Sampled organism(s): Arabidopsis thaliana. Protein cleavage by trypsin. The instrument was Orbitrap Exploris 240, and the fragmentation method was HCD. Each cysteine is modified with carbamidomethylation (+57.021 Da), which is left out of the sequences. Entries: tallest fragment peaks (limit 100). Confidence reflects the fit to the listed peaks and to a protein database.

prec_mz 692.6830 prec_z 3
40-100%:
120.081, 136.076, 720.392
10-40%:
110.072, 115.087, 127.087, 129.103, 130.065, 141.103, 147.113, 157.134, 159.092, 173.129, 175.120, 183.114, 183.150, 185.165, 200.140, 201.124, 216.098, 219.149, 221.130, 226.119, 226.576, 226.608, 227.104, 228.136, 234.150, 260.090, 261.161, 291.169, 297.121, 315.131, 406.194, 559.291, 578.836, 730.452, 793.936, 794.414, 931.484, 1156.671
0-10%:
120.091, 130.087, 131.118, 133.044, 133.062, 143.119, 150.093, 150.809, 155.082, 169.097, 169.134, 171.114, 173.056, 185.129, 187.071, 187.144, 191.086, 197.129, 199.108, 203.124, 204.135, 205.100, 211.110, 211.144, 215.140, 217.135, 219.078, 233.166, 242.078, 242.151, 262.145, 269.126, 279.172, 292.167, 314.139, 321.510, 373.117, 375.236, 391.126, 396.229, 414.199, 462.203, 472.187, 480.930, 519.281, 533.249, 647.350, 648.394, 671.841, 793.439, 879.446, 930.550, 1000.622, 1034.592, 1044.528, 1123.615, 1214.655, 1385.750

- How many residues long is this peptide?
  It contains 19 residues.

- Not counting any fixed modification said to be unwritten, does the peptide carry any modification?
  Yes, the peptide has deamidation on N16.

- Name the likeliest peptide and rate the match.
  GDSMVFPQGLLHFQLN[+0.9840]SGK
Probability correct: 0.99

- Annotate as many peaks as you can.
  110.072 is imm(H), 120.081 is imm(F), 129.103 is y1-H2O, 130.087 is y1-NH3, 147.113 is y1, 173.056 is b2, 204.135 is y2, 242.078 is b3-H2O, 260.090 is b3, 291.169 is y3, 373.117 is b4-H2O, 391.126 is b4, 396.229 is internal-PQGL, 406.194 is y4, 472.187 is b5-H2O, 519.281 is y5, 720.392 is y13 2+, 794.414 is y7, 1214.655 is y11